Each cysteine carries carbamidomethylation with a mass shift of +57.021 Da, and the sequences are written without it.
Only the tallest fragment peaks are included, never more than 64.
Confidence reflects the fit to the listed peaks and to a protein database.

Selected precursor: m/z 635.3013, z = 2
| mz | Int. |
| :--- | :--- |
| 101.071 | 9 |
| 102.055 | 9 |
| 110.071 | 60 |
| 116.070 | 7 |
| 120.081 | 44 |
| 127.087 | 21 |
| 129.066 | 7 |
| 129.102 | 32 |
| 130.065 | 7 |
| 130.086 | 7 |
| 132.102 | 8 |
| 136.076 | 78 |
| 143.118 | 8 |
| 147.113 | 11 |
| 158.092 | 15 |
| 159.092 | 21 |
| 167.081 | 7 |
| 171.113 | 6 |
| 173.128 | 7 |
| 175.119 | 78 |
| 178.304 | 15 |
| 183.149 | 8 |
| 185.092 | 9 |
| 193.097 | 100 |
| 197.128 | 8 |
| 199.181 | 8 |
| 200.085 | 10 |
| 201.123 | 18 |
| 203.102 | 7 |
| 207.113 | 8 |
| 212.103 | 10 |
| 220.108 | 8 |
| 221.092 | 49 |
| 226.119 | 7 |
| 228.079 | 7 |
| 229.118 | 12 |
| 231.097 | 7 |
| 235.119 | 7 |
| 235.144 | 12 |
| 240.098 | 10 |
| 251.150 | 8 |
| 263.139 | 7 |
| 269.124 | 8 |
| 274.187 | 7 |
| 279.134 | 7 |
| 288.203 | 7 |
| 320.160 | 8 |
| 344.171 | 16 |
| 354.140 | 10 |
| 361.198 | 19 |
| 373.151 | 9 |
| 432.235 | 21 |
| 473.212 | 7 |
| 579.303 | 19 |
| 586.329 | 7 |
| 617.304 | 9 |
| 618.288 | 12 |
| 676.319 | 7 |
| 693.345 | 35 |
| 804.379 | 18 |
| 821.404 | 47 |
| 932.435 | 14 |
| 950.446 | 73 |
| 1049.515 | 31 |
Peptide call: GYVEQNFAWR (0.99)
PTMs: none; Molecular formula: C59H80N16O16; Monoisotopic mass: 1268.5938 Da; Cleavages seen: 8 of 9; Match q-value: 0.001; Protein match: Plectin/eS10 N-terminal domain-containing protein (O3P69_016606, A0AAW0SY20); Precursor neutral mass: 1268.588 Da; Residues the ladder does not order: G1-Y2
Labelled peaks:
175.119	y1
361.198	y2
432.235	y3
579.303	y4
693.345	y5
821.404	y6
950.446	y7
1049.515	y8
221.092	b2
320.160	b3
158.092	y1-NH3
344.171	y2-NH3
676.319	y5-NH3
804.379	y6-NH3
932.435	y7-H2O
193.097	a2
201.123	VE-CO internal
229.118	VE internal
235.144	YV-CO internal
263.139	YV internal
101.071	imm(Q)
102.055	imm(E)
120.081	imm(F)
136.076	imm(Y)
159.092	imm(W)

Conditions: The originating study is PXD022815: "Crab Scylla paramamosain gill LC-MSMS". Organism(s): Scylla paramamosain. Protease used: trypsin. Fragmentation by HCD; spectra measured on Orbitrap Fusion Lumos.